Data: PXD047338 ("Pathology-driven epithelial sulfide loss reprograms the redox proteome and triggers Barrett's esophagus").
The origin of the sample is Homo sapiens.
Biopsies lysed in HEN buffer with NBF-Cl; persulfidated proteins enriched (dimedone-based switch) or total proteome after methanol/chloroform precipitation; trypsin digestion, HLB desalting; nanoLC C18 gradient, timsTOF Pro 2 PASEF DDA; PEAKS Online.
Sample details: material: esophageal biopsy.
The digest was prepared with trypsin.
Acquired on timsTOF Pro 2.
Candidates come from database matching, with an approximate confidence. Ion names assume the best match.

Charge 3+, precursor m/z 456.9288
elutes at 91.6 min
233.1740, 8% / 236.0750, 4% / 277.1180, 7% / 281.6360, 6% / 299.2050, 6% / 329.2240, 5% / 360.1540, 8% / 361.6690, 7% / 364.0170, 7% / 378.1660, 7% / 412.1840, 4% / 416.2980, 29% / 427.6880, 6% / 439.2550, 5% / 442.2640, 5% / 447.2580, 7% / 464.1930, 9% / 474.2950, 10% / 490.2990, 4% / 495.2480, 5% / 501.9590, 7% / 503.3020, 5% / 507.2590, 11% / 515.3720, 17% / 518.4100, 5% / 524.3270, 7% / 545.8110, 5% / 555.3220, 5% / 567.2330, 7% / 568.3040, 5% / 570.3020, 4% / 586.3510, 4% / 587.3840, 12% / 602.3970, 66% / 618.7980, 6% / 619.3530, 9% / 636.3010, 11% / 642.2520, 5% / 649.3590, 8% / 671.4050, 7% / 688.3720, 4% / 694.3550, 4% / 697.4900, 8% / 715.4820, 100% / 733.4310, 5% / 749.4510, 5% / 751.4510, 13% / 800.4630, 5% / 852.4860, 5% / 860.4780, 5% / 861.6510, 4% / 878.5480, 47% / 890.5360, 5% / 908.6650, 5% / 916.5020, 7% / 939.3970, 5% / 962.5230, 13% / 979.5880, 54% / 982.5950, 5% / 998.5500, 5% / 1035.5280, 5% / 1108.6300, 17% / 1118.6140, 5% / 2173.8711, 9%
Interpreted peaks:
  416.2980 y3
  515.3720 y4
  602.3970 y5
  715.4820 y6
  878.5480 y7
  979.5880 y8
  490.2990 y8++
  1108.6300 y9
  545.8110 y9-H2O++
  619.3530 y10-H2O++
  636.3010 b5-H2O
  277.1180 int(FE)
  360.1540 int(FET-H2O)
  378.1660 int(FET)
ID: LFETYLSVLRK
Certainty: secure, 99%
Other candidates: none
Molecular formula: C65H105N15O17 | Bond coverage: 7 of 10 | Species: Homo sapiens | Measured neutral mass: 1367.765 Da | Termini: one end was not made by the enzyme | Order not fixed by the main ion series: L1-F2, L9-K11